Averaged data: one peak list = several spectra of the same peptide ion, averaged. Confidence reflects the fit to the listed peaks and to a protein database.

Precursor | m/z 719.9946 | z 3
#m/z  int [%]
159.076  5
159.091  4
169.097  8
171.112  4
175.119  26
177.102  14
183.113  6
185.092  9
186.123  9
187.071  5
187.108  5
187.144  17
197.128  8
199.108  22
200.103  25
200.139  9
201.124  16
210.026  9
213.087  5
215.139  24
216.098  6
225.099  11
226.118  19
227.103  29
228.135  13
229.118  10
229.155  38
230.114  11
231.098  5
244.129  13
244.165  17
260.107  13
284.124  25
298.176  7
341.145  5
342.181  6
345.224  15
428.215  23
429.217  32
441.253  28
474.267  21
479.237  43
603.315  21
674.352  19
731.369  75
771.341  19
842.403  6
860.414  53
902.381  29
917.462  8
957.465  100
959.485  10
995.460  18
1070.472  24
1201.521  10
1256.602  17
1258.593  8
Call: LNENYHMPAMPEGAEEGIR (almost certain)
Modifications: none
Formula: C91H140N26O31S2
Calculated monoisotopic mass: 2156.9619 Da
Intensity explained: 58%
Organism: Escherichia coli
Fragment annotation: y1 175.119 | y3 345.224 | y4 474.267 | y5 603.315 | y6 674.352 | y7 731.369 | y8 860.414 | y9 957.465 | y9++ 479.237 | y12 1256.602 | b2 228.135 | b6 771.341 | b7 902.381 | b9 1070.472 | b10 1201.521 | y8-H2O 842.403 | a2 200.139 | internal-EG-CO 159.076 | internal-PA 169.097 | internal-GI 171.112 | internal-EG 187.071 | internal-PE-CO 199.108 | internal-PE 227.103 | internal-PEG 284.124

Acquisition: Source species: Escherichia coli. The method of fragmentation was HCD.